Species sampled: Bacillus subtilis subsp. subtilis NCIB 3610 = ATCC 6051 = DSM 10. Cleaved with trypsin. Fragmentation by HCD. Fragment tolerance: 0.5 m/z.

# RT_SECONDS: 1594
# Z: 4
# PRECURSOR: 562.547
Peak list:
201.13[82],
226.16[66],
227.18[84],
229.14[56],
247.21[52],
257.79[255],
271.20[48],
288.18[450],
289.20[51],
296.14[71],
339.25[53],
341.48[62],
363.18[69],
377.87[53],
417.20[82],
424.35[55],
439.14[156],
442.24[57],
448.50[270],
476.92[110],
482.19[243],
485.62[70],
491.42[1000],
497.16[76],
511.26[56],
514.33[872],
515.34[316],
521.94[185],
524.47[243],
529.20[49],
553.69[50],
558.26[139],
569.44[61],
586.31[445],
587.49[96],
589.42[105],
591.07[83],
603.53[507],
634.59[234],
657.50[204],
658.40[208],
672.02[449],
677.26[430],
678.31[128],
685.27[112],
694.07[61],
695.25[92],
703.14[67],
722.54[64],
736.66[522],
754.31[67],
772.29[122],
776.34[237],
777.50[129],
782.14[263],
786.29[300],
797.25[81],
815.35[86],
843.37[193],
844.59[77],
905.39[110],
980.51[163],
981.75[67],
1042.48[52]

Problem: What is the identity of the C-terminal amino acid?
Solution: The residue is arginine (R).

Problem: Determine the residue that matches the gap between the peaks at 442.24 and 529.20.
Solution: The gap equals 86.96 and corresponds to serine (S), which has a residue mass of 87.03.

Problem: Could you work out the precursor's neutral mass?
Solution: Neutral mass = 4 × (m/z − 1.00728) = 2246.159 Da.

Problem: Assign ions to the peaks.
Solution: {"257.79": "y4²⁺", "271.20": "y2-NH3", "288.18": "y2", "339.25": "y5²⁺", "417.20": "y3", "424.35": "b4-H2O", "442.24": "b4", "448.50": "b13³⁺", "497.16": "y4-NH3", "511.26": "b5-H2O", "514.33": "y4", "515.34": "y4 isotope", "521.94": "y8²⁺ or y13³⁺", "524.47": "b15³⁺", "529.20": "b5", "586.31": "b6", "587.49": "b6 isotope", "603.53": "b12²⁺", "634.59": "y10²⁺", "672.02": "b13²⁺", "677.26": "y5", "678.31": "y5 isotope", "685.27": "b7", "703.14": "y11²⁺", "736.66": "b14²⁺", "754.31": "b8-H2O", "772.29": "b8", "776.34": "y6", "777.50": "y6 isotope", "782.14": "y13²⁺", "786.29": "b15²⁺", "815.35": "a9", "843.37": "b9", "905.39": "y7", "980.51": "b10 or b18²⁺", "1042.48": "y8"}

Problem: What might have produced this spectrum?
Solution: RLATSGVSAHPQHEVYPEIR
Assignment confidence: confident, 99%

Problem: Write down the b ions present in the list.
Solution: b4, b5, b6, b7, b8, b9, b12, b13, b14 and b15.

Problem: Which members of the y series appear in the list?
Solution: y2, y3, y4, y5, y6, y7, y8, y10, y11 and y13.

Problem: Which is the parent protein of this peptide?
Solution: Transcriptional regulatory protein DegU (degU, P13800), residues 141 to 160.